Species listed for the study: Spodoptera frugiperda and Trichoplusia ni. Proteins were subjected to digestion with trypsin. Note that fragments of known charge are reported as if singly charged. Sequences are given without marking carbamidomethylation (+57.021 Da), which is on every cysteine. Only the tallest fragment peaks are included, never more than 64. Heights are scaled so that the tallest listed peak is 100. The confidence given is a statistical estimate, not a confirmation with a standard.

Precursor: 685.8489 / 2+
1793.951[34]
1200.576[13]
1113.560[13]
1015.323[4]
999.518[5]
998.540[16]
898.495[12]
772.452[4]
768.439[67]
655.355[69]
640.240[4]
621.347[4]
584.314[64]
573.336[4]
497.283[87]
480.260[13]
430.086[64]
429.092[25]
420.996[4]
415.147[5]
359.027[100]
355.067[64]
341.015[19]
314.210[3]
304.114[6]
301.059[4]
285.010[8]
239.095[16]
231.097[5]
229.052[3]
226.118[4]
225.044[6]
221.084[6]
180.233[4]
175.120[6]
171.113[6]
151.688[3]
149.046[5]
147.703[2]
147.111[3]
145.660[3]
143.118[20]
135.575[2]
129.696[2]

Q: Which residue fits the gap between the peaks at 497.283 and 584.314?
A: A difference of 87.031 is observed; it matches serine (S), residue mass 87.032.

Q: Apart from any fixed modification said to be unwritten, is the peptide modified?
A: No modification to report.

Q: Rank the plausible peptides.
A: GLSDTELASPPQR
ID confidence: secure, 99%

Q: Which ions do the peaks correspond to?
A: 143.118 is a2, 171.113 is b2, 175.120 is y1, 226.118 is internal PQ, 231.097 is internal TE, 304.114 is internal SDT, 480.260 is y4-NH3, 497.283 is y4, 584.314 is y5, 655.355 is y6, 768.439 is y7, 998.540 is y9, 1113.560 is y10, 1200.576 is y11